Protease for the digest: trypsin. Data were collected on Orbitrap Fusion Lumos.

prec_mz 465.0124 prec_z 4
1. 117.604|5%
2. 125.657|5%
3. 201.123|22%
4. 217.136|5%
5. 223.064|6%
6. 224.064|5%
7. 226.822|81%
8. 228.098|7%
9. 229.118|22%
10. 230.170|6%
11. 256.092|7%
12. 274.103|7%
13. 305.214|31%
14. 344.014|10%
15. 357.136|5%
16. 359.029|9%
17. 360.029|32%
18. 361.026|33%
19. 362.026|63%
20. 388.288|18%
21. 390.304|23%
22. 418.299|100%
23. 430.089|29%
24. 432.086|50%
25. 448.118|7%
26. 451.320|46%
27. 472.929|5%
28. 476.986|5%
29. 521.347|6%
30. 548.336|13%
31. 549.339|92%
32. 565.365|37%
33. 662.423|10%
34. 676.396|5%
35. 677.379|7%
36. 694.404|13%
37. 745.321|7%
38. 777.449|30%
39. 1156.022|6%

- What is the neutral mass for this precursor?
  Taking the proton mass 1.00728 off the m/z and then multiplying by 4 gives 1856.020 Da.

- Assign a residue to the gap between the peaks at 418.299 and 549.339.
  The residue mass of methionine (M) is 131.040, which matches the gap of 131.040.

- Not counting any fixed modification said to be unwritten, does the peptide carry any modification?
  Yes, the peptide carries a TMTpro tag on the N-terminus and a TMTpro tag on K11.

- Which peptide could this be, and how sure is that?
  [+304.2071]-IMIDLDGTENK[+304.2071] - firm

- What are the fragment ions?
  451.320  y1
565.365  y2
694.404  y3
418.299  b1
549.339  b2
662.423  b3
777.449  b4
548.336  y2-NH3
676.396  y3-H2O
677.379  y3-NH3
390.304  a1
521.347  a2
201.123  internal ID-CO
229.118  internal ID
256.092  internal DGT-H2O
274.103  internal DGT
305.214  whole tag

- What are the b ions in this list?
  b1, b2, b3 and b4.

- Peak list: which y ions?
  y1, y2 and y3.

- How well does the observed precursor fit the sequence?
  m/z (calc) = 465.0125; error = -0.3 ppm.